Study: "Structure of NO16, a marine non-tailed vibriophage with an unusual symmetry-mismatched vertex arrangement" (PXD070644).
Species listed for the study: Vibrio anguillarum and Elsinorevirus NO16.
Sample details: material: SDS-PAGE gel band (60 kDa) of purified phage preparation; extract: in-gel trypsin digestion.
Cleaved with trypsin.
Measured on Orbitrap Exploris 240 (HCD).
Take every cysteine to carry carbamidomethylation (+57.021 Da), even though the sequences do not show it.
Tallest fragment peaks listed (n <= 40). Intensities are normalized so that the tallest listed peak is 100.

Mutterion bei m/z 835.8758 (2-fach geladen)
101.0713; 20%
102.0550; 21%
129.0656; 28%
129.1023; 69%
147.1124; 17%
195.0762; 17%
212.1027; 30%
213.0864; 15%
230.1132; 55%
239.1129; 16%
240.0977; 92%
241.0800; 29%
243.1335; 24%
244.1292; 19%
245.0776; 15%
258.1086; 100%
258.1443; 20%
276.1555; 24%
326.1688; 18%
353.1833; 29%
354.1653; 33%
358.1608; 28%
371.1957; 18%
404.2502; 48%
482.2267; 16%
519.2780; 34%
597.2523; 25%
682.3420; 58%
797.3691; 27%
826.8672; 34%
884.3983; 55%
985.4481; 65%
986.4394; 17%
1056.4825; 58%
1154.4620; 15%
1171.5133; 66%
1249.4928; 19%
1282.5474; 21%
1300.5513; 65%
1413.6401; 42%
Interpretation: Q[+0.9840]QIEDATSDYDKEK
Posterior probability: 0.55
Next best: QQ[+0.9840]IEDATSDYDKEK, 0.45
Same sequence; the site is what is uncertain.
Observed mass: 1669.737 Da
Fragment assignments (top candidate): {"immonium Q": 101.07, "a1": 102.06, "y1-H2O": 129.10, "y1": 147.11, "a2": 230.11, "b2-H2O": 240.10, "b2-NH3": 241.08, "internal-IE": 243.13, "internal-DK": 244.13, "internal-ED": 245.08, "b2": 258.11, "y2-H2O": 258.14, "y2": 276.16, "b3-H2O": 353.18, "b3-NH3": 354.17, "internal-IED": 358.16, "b3": 371.20, "y3": 404.25, "b4-H2O": 482.23, "y4": 519.28, "b5-H2O": 597.25, "y5": 682.34, "y6": 797.37, "parent-H2O²⁺": 826.87, "y7": 884.40, "y8": 985.45, "y9": 1056.48, "y10": 1171.51, "b11-H2O": 1249.49, "y11-H2O": 1282.55, "y11": 1300.55, "y12": 1413.64}